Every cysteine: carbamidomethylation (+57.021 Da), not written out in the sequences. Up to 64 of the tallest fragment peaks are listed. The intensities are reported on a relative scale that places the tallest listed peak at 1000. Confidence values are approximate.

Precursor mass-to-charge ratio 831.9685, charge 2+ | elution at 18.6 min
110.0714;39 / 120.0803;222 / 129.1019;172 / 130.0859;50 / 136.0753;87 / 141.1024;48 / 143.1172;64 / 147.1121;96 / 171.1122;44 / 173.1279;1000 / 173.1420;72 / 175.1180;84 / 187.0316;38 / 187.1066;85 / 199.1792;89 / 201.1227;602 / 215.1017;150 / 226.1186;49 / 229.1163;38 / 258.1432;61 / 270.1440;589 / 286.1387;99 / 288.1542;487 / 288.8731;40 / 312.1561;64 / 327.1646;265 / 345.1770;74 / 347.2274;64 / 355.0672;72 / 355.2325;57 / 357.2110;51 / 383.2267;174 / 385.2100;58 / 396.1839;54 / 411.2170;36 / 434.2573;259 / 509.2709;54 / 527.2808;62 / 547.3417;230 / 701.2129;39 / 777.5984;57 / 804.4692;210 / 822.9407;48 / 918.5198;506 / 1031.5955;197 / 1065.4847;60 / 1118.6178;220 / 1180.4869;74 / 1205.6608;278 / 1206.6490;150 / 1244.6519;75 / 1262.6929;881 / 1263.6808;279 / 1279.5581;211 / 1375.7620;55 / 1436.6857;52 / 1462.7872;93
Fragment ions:
- a2, 173.1279
- y13, 1262.6929
- b2, 201.1227
- b3-H2O, 270.1440
- y9, 918.5198
- b3, 288.1542
- y12, 1205.6608
- y4, 434.2573
- y5, 547.3417
- y11, 1118.6178
- y8, 804.4692
- y10, 1031.5955
- b4-H2O, 383.2267
- y1-H2O, 129.1019
- y1, 147.1121
- y15, 1462.7872
- int SIGS, 345.1770
- y3, 347.2274
- int IG-CO, 143.1172
- b6-H2O, 527.2808
- int SIG, 258.1432
- y14, 1375.7620
- y1-NH3, 130.0859
- int IG, 171.1122
Assignment: SISIGSSINSGLLSSLK
ID confidence: high, 99%
Close rivals: none
Modified residues: none
Formula: C71H127N19O26
Calculated monoisotopic mass: 1661.9200 Da
Precursor mass error: +1.5 ppm
Intensity explained: 69%
Bond coverage: 12 of 16
Organism: Dictyostelium discoideum
Precursor neutral mass: 1661.922 Da
Stretches of unproven order: S1-I2, S10-L12, S15-L16

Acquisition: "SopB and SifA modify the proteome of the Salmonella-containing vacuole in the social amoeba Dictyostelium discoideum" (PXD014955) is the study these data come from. Species listed for the study: Dictyostelium discoideum and Salmonella enterica subsp. enterica serovar Typhimurium str. 14028S. enzyme=trypsin. MS2 spectra: HCD, acquired on Q Exactive.